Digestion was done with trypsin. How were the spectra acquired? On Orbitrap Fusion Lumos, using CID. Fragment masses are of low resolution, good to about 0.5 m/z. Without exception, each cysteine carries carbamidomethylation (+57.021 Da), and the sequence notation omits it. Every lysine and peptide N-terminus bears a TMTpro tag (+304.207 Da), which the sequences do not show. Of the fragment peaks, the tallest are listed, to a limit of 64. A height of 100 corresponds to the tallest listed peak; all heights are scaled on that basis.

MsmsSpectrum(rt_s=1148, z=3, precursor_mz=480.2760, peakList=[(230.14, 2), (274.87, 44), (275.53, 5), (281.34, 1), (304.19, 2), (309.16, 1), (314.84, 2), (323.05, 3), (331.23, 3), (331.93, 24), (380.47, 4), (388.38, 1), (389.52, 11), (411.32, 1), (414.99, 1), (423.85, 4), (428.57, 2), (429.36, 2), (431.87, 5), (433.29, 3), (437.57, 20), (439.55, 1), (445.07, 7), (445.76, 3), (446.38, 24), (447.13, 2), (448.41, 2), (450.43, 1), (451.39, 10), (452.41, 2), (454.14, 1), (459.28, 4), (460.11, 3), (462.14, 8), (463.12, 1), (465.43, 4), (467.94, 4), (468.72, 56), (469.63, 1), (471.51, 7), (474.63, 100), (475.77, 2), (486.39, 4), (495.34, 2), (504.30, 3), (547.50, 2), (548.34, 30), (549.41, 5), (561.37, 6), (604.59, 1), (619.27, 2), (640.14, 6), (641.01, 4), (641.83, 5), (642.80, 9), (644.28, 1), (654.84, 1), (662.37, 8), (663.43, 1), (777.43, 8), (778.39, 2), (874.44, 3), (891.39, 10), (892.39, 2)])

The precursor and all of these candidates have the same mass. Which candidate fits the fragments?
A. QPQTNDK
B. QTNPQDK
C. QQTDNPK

It is C, QQTDNPK.

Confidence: 99%
Identified fragments: 274.87 y2^2+; 331.93 y3^2+ or b3^2+; 389.52 y4^2+ or b4^2+; 446.38 b5^2+; 451.39 y1; 452.41 y1 isotope; 474.63 precursor-18^3+; 548.34 y2; 549.41 y2 isotope; 561.37 b2; 662.37 y3 or b3; 777.43 y4 or b4; 874.44 b5-17; 891.39 b5; 892.39 b5 isotope